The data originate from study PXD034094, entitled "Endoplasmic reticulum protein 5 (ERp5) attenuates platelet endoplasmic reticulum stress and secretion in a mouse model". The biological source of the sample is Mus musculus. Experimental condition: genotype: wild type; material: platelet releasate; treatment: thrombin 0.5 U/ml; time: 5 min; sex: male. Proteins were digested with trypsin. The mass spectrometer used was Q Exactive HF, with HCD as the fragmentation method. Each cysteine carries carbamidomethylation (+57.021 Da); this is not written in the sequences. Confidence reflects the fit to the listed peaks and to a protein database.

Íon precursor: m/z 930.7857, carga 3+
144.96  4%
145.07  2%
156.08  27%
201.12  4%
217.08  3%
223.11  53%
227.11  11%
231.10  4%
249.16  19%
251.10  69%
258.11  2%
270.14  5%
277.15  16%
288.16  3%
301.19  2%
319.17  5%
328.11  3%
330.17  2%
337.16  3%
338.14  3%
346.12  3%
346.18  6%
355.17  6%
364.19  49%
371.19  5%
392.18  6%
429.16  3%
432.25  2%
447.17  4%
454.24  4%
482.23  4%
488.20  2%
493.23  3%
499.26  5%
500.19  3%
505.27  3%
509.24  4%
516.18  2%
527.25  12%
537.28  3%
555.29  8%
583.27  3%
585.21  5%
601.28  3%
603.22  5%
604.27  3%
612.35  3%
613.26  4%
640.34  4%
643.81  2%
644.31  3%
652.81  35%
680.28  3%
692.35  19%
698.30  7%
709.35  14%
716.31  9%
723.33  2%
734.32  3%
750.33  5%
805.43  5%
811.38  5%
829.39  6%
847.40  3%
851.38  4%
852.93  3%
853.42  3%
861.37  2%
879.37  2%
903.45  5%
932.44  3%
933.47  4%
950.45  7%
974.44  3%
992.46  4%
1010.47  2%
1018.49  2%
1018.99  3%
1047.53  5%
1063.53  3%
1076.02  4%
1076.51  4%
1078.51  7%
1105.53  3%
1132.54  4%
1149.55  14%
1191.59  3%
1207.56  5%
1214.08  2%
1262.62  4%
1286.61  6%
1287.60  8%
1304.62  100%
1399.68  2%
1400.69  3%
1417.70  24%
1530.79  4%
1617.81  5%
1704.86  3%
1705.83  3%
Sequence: SYIYLDTETSSILPCNQIHTVQAH
Confidence: 0.99
Mods: only the fixed ones; Molecular formula: C122H188N32O41S; Monoisotopic mass: 2789.3330 Da; Precursor mass error: +0.8 ppm; Matched intensity: 78%; Backbone bonds with an ion: 20 of 23; Measured neutral mass: 2789.335 Da; Residues whose order the peaks leave open: S1-Y2, T7-E8, N16-Q17
Fragment assignments:
| m/z | ion |
|---|---|
| 156.08 | y1 |
| 201.12 | internal SI |
| 217.08 | internal DT |
| 223.11 | a2 |
| 227.11 | y2 |
| 231.10 | internal TE |
| 249.16 | internal YI-CO |
| 251.10 | b2 |
| 270.14 | internal SSI-H2O |
| 277.15 | internal YI |
| 288.16 | internal SSI |
| 328.11 | internal DTE-H2O |
| 330.17 | internal LDT |
| 337.16 | y3-H2O |
| 338.14 | y3-NH3 |
| 346.12 | internal DTE |
| 346.18 | b3-H2O |
| 355.17 | y3 |
| 364.19 | b3 |
| 392.18 | internal YLD |
| 454.24 | y4 |
| 493.23 | internal YLDT |
| 499.26 | a4 |
| 500.19 | internal PCNQ |
| 505.27 | internal IYLD |
| 509.24 | b4-H2O |
| 527.25 | b4 |
| 537.28 | y5-H2O |
| 555.29 | y5 |
| 640.34 | b5 |
| 643.81 | y11-H2O++ |
| 644.31 | y11-H2O++ isotope |
| 652.81 | y11++ |
| 692.35 | y6 |
| 709.35 | y12++ |
| 750.33 | internal PCNQIH |
| 805.43 | y7 |
| 852.93 | y15++ |
| 903.45 | y16++ |
| 1018.49 | y18++ |
| 1018.99 | y18++ isotope |
| 1047.53 | y9 |
| 1076.02 | y19++ |
| 1132.54 | y20++ |
| 1207.56 | y10 |
| 1214.08 | y21++ |
| 1286.61 | y11-H2O |
| 1287.60 | y11-NH3 |
| 1304.62 | y11 |
| 1399.68 | y12-H2O |
| 1400.69 | y12-NH3 |
| 1417.70 | y12 |
| 1530.79 | y13 |
| 1617.81 | y14 |
| 1704.86 | y15 |